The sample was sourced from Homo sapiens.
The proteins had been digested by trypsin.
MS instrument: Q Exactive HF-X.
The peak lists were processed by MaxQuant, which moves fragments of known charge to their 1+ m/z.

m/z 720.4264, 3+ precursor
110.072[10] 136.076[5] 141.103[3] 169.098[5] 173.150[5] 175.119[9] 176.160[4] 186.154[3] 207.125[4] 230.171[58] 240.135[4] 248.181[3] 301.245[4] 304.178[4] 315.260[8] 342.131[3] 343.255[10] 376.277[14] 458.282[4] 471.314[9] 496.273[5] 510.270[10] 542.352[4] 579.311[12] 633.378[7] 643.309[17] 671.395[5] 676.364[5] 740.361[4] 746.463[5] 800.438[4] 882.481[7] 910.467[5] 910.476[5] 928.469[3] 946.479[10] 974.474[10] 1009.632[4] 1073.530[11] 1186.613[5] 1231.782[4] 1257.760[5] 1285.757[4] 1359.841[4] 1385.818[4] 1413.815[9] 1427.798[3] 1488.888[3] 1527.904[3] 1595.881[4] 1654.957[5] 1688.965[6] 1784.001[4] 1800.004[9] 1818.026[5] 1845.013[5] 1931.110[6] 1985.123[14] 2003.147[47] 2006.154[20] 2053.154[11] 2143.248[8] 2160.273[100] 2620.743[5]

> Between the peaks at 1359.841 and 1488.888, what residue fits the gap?
Observed 129.047, residue mass 129.043, matched to glutamate (E).

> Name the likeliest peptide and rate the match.
1. (tmt)-LQAEEQK(tmt)QLQEK(tmt) (99%)

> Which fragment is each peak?
230.171 -> tag ion, 376.277 -> y1, 343.255 -> b1, 471.314 -> b2, 1800.004 -> y11-NH3, 1413.815 -> b8, 315.260 -> a1, 633.378 -> y3, 1688.965 -> y10, 746.463 -> y4, 1257.760 -> a7, 671.395 -> b4, 1654.957 -> b10, 800.438 -> b5, 1285.757 -> b7, 1784.001 -> b11, 1231.782 -> y6, 1385.818 -> a8, 1359.841 -> y7, 542.352 -> b3, 1488.888 -> y8

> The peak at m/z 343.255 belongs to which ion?
Peak at m/z 343.255, assigned b1: the first residue (L), charge 1+.

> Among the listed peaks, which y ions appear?
y1, y3, y4, y6, y7, y8 and y10.